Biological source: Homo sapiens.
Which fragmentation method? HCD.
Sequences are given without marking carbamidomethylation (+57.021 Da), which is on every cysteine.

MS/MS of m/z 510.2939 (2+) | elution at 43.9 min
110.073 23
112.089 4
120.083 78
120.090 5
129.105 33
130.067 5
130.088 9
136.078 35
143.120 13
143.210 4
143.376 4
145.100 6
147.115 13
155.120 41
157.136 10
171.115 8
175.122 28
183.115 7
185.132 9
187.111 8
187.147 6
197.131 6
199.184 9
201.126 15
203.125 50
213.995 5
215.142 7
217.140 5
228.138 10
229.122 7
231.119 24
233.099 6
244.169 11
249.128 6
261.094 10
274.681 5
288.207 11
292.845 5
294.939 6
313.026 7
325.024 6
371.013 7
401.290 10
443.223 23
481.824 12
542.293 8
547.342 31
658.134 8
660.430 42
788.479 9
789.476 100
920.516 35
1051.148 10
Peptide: VMELFRPK (99%)
PTMs: none | Theoretical neutral mass: 1018.5634 Da | Precursor mass error: +9.7 ppm | Residues whose order the peaks leave open: F5-R6
Fragment annotation: imm. R-NH3 112.089 | imm. F 120.083 | y1-H2O 129.105 | y1-NH3 130.088 | y1 147.115 | a2 203.125 | b2 231.119 | int(ME-CO) 233.099 | y2 244.169 | int(ME) 261.094 | y4 547.342 | y5 660.430 | y6 789.476 | y7 920.516